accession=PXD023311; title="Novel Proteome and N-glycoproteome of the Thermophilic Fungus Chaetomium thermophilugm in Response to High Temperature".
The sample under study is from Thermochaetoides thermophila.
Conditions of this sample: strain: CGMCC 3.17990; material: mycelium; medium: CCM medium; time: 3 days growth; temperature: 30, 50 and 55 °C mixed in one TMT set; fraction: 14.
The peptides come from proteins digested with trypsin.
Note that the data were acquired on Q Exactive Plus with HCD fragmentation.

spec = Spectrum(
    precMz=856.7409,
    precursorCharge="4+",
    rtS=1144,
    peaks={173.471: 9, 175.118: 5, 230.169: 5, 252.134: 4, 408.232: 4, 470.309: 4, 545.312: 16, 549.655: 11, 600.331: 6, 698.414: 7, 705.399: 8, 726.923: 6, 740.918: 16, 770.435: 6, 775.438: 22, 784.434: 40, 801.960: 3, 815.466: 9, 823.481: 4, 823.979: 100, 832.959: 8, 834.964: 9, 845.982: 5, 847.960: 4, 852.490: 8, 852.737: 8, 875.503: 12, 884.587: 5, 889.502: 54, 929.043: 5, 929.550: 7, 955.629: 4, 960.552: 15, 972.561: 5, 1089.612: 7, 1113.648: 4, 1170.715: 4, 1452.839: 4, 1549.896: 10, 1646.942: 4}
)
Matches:
* [TMT6plex]-ISDNRPVTSPLASPLPPGPQSQAGK[TMT6plex]PVVR (confidence 99%)
Mods: a TMT 6/10/11-plex tag on the N-terminus and a TMT 6/10/11-plex tag on K25
Calculated mass: 3422.9404 Da
Precursor error: -1.7 ppm
Matched intensity: 80%
Bond coverage: 16 of 28
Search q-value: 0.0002
Protein: TeaA receptor TeaR (CTHT_0068370, G0SH19)
Residues: 453-481
Species: Chaetomium thermophilum
Peaks accounted for: y14++ at 823.979, b15++ at 889.502, b13++ at 784.434, b3+ at 545.312, b12++ at 740.918, y26+++ at 960.552, y14+++ at 549.655, y13+ at 1549.896, parent-NH3++++ at 852.490, b11++ at 705.399, b14++ at 832.959, parent-NH3++++ M+1 at 852.737, y11++ at 698.414, y16++ M+1 at 929.550, y12++ at 726.923, b9++ at 600.331, tag ion at 230.169, y1+ at 175.118, y16++ at 929.043, y17++ at 972.561, y6+ at 884.587, y12+ at 1452.839, internal PPG at 252.134, y7+ at 955.629, y9+ at 1170.715, y14+ at 1646.942, y4+ at 470.309, b5++ at 408.232